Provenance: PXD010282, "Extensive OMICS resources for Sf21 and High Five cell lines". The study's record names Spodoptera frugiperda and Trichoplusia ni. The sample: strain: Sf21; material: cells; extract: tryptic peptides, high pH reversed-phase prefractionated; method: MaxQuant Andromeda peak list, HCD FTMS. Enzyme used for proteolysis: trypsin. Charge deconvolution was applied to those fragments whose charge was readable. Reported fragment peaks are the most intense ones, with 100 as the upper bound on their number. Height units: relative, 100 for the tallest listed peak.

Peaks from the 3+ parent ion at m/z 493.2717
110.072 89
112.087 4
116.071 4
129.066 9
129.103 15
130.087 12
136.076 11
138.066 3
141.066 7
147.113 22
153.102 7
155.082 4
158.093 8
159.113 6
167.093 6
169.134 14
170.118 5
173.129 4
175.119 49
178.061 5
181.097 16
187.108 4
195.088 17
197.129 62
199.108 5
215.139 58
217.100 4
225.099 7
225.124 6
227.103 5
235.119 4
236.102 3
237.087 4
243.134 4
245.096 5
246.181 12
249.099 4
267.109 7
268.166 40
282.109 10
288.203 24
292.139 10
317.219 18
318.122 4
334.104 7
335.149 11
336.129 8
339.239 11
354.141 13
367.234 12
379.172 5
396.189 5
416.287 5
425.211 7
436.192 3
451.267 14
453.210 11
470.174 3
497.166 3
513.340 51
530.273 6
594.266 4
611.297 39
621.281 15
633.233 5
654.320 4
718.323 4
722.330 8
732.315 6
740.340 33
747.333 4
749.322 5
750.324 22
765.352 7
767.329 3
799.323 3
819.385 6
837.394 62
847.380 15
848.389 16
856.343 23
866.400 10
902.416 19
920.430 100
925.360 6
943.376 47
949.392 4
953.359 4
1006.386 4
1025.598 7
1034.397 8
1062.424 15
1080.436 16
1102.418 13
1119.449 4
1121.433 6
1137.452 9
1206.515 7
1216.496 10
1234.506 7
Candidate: VSEHPSQTVPVAVK (high, 99%)
Mods: none | Formula: C65H108N18O21 | Calculated monoisotopic mass: 1476.7936 Da | Mass error: -0.3 ppm | Explained intensity: 21% | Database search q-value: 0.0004
Identified fragments: 110.07 -> immonium H, 129.10 -> y1-H2O, 130.09 -> y1-NH3, 147.11 -> y1, 159.11 -> y3++, 187.11 -> b2, 246.18 -> y2, 317.22 -> y3, 416.29 -> y4, 425.21 -> a4, 453.21 -> b4, 513.34 -> y5, 765.35 -> b7, 848.39 -> b8-H2O, 866.40 -> b8, 1025.60 -> y10